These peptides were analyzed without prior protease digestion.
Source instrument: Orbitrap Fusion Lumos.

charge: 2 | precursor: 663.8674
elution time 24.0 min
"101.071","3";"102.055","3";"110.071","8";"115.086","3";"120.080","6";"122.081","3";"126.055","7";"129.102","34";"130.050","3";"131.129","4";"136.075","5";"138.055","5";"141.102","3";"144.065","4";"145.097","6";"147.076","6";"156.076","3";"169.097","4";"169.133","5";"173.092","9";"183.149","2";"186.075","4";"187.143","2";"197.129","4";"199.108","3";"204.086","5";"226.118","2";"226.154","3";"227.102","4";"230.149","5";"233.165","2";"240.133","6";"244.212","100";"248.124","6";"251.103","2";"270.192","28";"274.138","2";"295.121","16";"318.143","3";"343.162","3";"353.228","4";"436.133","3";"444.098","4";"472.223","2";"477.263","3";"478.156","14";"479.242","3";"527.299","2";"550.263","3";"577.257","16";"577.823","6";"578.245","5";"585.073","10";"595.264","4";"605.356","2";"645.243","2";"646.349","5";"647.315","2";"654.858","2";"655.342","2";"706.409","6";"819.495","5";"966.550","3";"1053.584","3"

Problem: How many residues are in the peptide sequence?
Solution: Length: 12 residues.

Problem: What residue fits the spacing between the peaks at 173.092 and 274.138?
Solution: The step is 101.046; threonine (T) has residue mass 101.048 and matches it.

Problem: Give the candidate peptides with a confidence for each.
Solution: TATSFLTKTKTQ, probability 0.99

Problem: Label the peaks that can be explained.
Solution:
  101.071 imm. Q
  120.080 imm. F
  130.050 y1-NH3
  145.097 a2
  147.076 y1
  173.092 b2
  248.124 y2
  274.138 b3
  343.162 b4-H2O
  477.263 y4
  527.299 y9^2
  577.823 y10^2
  605.356 y5
  654.858 precursor-H2O^2
  655.342 precursor-NH3^2
  706.409 y6
  819.495 y7
  966.550 y8
  1053.584 y9

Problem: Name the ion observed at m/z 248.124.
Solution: The peak at m/z 248.124 is assigned to y2, which represents the last 2 residues (TQ), charge 1+.